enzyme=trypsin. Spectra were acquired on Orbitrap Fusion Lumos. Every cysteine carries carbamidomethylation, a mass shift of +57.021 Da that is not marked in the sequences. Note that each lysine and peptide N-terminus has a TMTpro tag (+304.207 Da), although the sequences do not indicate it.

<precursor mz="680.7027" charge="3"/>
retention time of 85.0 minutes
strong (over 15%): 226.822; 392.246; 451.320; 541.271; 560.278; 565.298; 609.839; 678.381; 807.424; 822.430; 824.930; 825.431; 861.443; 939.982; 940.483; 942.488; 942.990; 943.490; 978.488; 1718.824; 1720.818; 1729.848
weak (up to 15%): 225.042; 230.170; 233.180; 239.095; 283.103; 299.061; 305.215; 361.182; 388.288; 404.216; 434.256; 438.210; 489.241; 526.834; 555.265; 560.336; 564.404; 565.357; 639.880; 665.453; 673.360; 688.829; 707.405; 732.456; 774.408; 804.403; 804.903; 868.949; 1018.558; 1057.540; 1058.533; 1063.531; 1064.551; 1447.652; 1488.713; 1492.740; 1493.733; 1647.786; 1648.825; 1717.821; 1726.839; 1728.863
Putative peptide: SPAFDSIMAETLK plus a sodium ion in place of a proton (+21.982 Da), site not determined
Chance of being right: 0.90
Neutral mass: 2039.086 Da
Labelled peaks:
- y1, 451.320
- y2, 564.404
- y3, 665.453
- y6, 1018.558
- y8 2+, 609.839
- y12 2+, 824.930
- b1, 392.246
- b3, 560.336
- b4, 707.405
- b5, 822.430
- tag ion, 305.215
- y12 2+ iso1, 825.431